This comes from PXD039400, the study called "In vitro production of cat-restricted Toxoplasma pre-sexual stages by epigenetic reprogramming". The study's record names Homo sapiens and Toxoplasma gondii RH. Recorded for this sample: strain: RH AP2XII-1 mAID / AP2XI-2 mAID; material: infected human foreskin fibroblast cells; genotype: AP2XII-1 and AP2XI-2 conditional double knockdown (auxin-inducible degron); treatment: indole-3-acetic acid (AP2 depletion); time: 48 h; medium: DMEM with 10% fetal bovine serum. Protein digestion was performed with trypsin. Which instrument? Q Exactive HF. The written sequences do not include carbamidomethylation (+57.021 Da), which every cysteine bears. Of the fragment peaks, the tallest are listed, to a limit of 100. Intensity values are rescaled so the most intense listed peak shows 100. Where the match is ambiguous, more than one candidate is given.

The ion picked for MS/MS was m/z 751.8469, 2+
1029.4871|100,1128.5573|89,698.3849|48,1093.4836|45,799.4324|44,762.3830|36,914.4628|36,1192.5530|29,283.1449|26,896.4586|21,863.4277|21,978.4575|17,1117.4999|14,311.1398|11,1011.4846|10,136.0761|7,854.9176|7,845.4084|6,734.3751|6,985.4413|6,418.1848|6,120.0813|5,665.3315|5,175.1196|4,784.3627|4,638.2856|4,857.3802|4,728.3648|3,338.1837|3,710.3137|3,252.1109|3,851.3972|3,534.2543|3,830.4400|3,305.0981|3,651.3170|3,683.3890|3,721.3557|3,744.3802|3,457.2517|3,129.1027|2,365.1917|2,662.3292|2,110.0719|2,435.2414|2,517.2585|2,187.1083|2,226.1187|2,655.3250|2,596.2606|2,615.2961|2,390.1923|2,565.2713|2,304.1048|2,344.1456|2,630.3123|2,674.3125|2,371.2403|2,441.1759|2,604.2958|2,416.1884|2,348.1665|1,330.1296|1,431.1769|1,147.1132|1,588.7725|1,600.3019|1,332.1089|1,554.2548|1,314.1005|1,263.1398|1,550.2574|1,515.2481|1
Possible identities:
  FYVDDTPTELM[+15.9949]R 0.99
Modifications: oxidation on M11; Formula: C66H99N15O23S; Theoretical neutral mass: 1501.6759 Da; Bond coverage: 8 of 11
Ion assignments: {"175.1196": "y(1)", "435.2414": "y(3)", "665.3315": "y(5)", "762.3830": "y(6)", "863.4277": "y(7)", "978.4575": "y(8)", "1093.4836": "y(9)", "1192.5530": "y(10)", "311.1398": "b(2)", "371.2403": "y(3)-CH4SO", "698.3849": "y(6)-CH4SO", "744.3802": "y(6)-H2O", "799.4324": "y(7)-CH4SO", "914.4628": "y(8)-CH4SO", "1029.4871": "y(9)-CH4SO", "1128.5573": "y(10)-CH4SO", "283.1449": "a(2)", "314.1005": "int(DDT-H2O)", "330.1296": "int(VDD)", "332.1089": "int(DDT)", "431.1769": "int(VDDT)", "120.0813": "immonium F", "136.0761": "immonium Y"}